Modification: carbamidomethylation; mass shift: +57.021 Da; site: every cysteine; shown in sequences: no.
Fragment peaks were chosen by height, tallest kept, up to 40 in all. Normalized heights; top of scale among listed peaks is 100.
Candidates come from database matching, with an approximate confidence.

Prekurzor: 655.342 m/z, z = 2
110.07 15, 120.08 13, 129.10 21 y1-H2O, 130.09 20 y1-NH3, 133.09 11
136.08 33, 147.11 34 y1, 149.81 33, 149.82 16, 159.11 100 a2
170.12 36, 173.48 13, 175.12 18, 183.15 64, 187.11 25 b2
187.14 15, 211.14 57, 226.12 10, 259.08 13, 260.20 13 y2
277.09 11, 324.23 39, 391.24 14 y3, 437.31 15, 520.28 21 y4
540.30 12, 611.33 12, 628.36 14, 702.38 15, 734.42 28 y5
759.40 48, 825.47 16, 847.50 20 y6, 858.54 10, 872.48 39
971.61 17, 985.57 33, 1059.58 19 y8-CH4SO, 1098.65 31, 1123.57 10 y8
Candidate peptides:
#1 SVEM[+15.9949]LK[+86.0368]EMIK [0.90]
PTMs: oxidation on M4 and hydroxyisobutyrylation on K6 | Bond coverage: 7 of 9 | Source protein: Pyruvate kinase PKM (Pkm, P52480) | Residues: 57-66 | Organism: Mus musculus | Precursor neutral mass: 1308.669 Da | Order not shown by the fragments: S1-V2, E3-M4

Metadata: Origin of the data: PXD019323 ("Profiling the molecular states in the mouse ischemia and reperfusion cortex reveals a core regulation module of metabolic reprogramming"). Organism of origin: Mus musculus. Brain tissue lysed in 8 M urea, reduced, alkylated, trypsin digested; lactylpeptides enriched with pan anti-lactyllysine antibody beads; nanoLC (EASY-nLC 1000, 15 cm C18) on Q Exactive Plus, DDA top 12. Proteolytic enzyme: trypsin. Spectra were acquired by HCD fragmentation; the instrument was Q Exactive Plus.